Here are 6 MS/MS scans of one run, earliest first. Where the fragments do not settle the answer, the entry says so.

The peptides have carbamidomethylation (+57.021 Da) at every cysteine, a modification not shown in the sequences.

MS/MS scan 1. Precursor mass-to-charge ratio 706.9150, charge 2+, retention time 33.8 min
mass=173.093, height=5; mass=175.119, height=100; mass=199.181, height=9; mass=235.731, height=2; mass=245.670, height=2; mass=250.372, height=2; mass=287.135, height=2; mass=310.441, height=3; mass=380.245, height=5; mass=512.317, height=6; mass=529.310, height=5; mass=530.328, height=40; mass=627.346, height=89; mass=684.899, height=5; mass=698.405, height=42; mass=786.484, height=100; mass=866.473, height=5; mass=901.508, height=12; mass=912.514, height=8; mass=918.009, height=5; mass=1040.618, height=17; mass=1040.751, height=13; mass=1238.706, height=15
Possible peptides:
1) LIERN[+0.9840]TAIPTKR - 85%
2) something else - 15%
Modifications: deamidation on N5
Formula: C61H109N19O19
Order not fixed by the main ion series: L1-E3, T6-I8, P9-K11
Fragment matches:
175.119,y1
786.484,y7
901.508,y8
529.310,y9^2
512.317,b4
627.346,b5
912.514,b8
1238.706,b11
199.181,a2
698.405,prec-NH3^2
173.093,internal-TA

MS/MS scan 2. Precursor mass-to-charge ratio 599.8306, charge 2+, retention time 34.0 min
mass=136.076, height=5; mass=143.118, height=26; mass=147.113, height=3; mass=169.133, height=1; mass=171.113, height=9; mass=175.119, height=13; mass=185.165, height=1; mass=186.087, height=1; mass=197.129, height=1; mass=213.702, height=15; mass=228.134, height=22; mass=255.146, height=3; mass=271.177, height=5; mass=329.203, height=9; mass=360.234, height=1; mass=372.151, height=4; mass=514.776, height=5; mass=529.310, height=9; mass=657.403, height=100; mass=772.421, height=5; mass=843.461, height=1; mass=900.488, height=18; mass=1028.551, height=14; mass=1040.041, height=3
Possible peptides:
1) GLGAGADP[+15.9949]AIGRK - 70%
2) something else - 30%
Fragment matches:
147.113,y1
360.234,y3
657.403,y6
329.203,y6^2
772.421,y7
843.461,y8
900.488,y9
1028.551,y11
514.776,y11^2
171.113,b2
228.134,b3
143.118,a2
186.087,internal-GAG

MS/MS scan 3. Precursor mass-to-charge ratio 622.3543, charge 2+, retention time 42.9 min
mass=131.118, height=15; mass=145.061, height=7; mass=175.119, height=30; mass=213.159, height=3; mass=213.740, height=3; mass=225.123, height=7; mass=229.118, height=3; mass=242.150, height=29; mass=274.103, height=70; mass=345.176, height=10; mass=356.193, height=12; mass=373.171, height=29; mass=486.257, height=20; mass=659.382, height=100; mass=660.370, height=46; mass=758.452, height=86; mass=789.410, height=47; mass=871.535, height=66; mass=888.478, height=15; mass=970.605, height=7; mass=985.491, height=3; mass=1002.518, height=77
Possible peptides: none found

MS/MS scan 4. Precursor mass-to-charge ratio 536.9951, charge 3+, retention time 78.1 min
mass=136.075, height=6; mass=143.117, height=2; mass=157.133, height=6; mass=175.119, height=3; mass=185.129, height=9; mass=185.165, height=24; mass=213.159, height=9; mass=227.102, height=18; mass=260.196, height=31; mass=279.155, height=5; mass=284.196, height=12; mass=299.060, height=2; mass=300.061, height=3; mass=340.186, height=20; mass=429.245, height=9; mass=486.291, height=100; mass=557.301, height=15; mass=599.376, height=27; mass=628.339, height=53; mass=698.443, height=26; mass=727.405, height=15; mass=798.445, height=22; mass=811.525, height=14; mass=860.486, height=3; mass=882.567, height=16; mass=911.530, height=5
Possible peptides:
1) KTGAAQAVALVLPELK - 99%
Modifications: none
Formula: C73H129N19O21
Order not fixed by the main ion series: K1-A5, P13-E14, L15-K16
Fragment matches:
260.196,y2
486.291,y4
599.376,y5
698.443,y6
811.525,y7
882.567,y8
429.245,b5
557.301,b6
279.155,b6^2
628.339,b7
727.405,b8
798.445,b9
911.530,b10
157.133,internal-AL-CO
185.129,internal-AL
185.165,internal-LV-CO
213.159,internal-LV
227.102,internal-PE
284.196,internal-VAL
340.186,internal-LPE

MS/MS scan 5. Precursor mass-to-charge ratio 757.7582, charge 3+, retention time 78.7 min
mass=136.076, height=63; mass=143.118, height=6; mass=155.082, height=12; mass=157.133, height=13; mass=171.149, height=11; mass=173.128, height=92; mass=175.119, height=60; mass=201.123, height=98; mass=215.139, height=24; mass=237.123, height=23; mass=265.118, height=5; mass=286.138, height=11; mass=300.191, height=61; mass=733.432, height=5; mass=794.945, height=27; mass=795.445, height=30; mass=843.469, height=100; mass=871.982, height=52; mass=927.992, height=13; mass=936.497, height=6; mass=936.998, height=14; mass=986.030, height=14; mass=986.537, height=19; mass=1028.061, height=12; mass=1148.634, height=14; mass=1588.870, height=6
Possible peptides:
1) SLVVEGPPGTGKSQTVANLIFR isolated at M+1 - 90%
Modifications: none
Formula: C101H168N28O31
Order not fixed by the main ion series: S1-L2, P8-K12, S13-V16, A17-F21
Fragment matches:
175.119,y1
733.432,y6
1148.634,y10
1588.870,y15
794.945,y15^2
843.469,y16^2
871.982,y17^2
936.497,y18^2
986.030,y19^2
201.123,b2
300.191,b3
927.992,y18-NH3^2
173.128,a2
155.082,internal-GP
286.138,internal-VEG
795.445,y15^2 13C
936.998,y18^2 13C
986.537,y19^2 13C

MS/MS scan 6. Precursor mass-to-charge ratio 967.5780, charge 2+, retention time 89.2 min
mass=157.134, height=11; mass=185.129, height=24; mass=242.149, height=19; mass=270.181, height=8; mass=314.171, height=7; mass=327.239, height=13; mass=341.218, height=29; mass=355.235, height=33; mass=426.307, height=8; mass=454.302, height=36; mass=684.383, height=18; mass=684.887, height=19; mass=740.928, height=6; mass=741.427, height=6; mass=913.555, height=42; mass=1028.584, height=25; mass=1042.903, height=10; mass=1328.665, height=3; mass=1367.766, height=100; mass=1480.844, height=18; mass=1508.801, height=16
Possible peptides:
1) AIGLVLPELN[+0.9840]GKLIGAAQR - 90%
Modifications: deamidation on N10
Formula: C87H152N24O25
Order not fixed by the main ion series: A1-I2, P7-L9, G11-R19
Fragment matches:
913.555,y9
1028.584,y10
1367.766,y13
684.383,y13^2
1480.844,y14
740.928,y14^2
185.129,b2
242.149,b3
355.235,b4
454.302,b5
157.134,a2
327.239,a4
426.307,a5
270.181,internal-GLV
684.887,y13^2 13C
741.427,y14^2 13C

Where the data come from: Digestion protease: trypsin. Acquired on Q Exactive.